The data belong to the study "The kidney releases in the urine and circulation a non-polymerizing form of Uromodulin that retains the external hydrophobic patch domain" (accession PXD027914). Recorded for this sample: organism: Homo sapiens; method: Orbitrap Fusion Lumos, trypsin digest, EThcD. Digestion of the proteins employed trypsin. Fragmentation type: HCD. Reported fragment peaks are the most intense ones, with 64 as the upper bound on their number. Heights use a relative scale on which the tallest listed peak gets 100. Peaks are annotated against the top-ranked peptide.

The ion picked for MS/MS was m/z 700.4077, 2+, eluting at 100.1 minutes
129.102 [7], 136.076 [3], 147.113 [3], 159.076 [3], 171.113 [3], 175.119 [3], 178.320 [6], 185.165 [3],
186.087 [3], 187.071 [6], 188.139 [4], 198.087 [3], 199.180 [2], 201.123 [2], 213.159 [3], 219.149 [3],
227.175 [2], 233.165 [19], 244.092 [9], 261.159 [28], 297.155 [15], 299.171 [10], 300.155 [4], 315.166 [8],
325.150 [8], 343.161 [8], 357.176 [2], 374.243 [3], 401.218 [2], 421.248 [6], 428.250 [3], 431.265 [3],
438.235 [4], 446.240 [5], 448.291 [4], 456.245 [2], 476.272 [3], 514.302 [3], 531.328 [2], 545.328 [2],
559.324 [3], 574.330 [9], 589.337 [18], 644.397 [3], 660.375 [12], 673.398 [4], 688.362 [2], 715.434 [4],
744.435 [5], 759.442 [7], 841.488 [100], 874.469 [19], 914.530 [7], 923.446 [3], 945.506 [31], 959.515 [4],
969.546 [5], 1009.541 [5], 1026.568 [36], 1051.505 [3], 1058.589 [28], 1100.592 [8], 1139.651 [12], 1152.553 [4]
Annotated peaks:
mz,ion
159.076,int SA
171.113,int IG
175.119,y1
186.087,int GQ
233.165,a2
261.159,b2
297.155,int QPA
299.171,int IGQ
374.243,b3
421.248,y9(2+)
431.265,b4
446.240,int FIGQ
476.272,y10-H2O(2+)
531.328,a5
559.324,b5
574.330,y6
673.398,y7
744.435,y8
841.488,y9
969.546,y10
1009.541,y11-NH3
1026.568,y11
1139.651,y12
Likeliest peptide: LFIGQPAVSAALGR
Estimated probability: 99%
Alternatives: none
Modifications: none
Precursor error: +1.8 ppm
Matched intensity: 52%
Bond coverage: 8 of 13
Order not shown by the fragments: L1-F2, S9-G13
Probable co-eluting peptide: EGGVLADVAPTMLK [z=2] - y1 147.113, b2 187.071, b3 244.092, b4 343.161, b5 456.245, y5 589.337, y6 660.375, y7 759.442, y8 874.469, y9 945.506, y10 1058.589